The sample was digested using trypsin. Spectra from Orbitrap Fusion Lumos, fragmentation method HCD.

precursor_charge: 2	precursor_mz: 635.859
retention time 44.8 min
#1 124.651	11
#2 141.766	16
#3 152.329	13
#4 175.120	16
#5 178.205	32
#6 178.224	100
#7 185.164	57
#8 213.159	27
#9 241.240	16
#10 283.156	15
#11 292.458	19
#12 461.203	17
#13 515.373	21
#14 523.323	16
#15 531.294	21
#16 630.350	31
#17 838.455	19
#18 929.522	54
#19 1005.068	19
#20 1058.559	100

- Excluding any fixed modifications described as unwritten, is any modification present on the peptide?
  Yes, the peptide bears a diglycine remnant of ubiquitin on K5.

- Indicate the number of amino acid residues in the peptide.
  10 residues in total.

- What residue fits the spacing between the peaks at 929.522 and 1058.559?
  The match is glutamate (E): gap 129.037, residue mass 129.043.

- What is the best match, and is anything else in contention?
  VIEGK[GG]VDQIR - confident, 99%

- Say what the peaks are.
  175.120: y1; 185.164: a2; 213.159: b2; 531.294: y4; 630.350: y5; 929.522: y7; 1058.559: y8